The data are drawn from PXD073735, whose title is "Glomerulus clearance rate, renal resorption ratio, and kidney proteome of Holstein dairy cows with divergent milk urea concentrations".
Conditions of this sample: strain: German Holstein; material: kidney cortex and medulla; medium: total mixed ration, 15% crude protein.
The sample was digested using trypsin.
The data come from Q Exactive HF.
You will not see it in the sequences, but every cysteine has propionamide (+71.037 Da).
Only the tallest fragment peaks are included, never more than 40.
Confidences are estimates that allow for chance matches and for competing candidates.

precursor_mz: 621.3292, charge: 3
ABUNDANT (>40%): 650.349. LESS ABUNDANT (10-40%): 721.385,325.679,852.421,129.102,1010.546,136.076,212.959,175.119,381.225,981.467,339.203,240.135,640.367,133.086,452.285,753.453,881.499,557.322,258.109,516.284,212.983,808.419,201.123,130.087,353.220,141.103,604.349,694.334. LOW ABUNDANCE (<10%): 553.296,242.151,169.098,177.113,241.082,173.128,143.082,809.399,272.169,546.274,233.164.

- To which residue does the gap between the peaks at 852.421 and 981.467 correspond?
  Delta = 129.046; match: glutamate (E) (residue mass 129.043).

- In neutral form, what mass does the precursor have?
  It comes to 1860.966 Da, via (m/z − 1.00728) × 3.

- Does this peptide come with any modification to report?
  None to report.

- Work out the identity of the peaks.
  m/z 553.296: y5
m/z 650.349: y6 +P
m/z 325.679: y6++
m/z 721.385: y7 +A
m/z 852.421: y8 +M
m/z 981.467: y9 +E
m/z 353.220: b4
m/z 452.285: b5 +V
m/z 640.367: b7 +ST
m/z 753.453: b8 +L
m/z 881.499: b9 +Q
m/z 1010.546: b10 +E
m/z 129.102: y1-H2O
m/z 130.087: y1-NH3
m/z 141.103: PA-CO internal
m/z 143.082: AA internal
m/z 169.098: PA internal
m/z 240.135: PAA internal
m/z 242.151: LQ internal
m/z 258.109: QE internal
m/z 339.203: PAAV internal

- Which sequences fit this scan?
    LPAAVSTLQEMAPGTTFK (confidence 99%)

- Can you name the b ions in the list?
  b4, b5, b7, b8, b9 and b10.

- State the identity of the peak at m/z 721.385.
  m/z 721.385 = y7; the last 7 residues (APGTTFK), charge 1+.